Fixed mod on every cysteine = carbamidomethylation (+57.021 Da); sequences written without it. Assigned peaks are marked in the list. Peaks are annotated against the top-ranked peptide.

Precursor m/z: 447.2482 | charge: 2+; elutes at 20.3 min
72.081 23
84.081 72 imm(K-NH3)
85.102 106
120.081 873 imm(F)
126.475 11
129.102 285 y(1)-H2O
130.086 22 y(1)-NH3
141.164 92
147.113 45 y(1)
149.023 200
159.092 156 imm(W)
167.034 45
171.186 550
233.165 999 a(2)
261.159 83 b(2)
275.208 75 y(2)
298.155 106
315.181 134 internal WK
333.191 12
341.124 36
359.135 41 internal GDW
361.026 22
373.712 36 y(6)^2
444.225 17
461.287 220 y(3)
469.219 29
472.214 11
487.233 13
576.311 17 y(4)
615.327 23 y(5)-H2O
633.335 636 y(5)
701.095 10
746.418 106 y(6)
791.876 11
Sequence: FIGDWKK
Certainty: 0.99
Molecular formula: C44H64N10O10
Theoretical neutral mass: 892.4807 Da
Error: +1.3 ppm
Intensity explained: 75%
Bonds covered: 6 of 6
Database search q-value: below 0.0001
From protein: Glucan 1,3-beta-glucosidase (SMACR_08936, A0A8S8ZNZ9)
Protein's organism: Sordaria macrospora
Order not shown by the fragments: none

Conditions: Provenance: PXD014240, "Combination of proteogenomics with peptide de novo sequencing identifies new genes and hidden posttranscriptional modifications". The specimen is from Sordaria macrospora. The sample: strain: R19027 (wild type); genotype: wild type; genome: PRJNA391581; material: mycelium; time: 7 days; medium: BMM liquid medium; method: trypsin digestion, pH 8. Enzyme used for proteolysis: trypsin.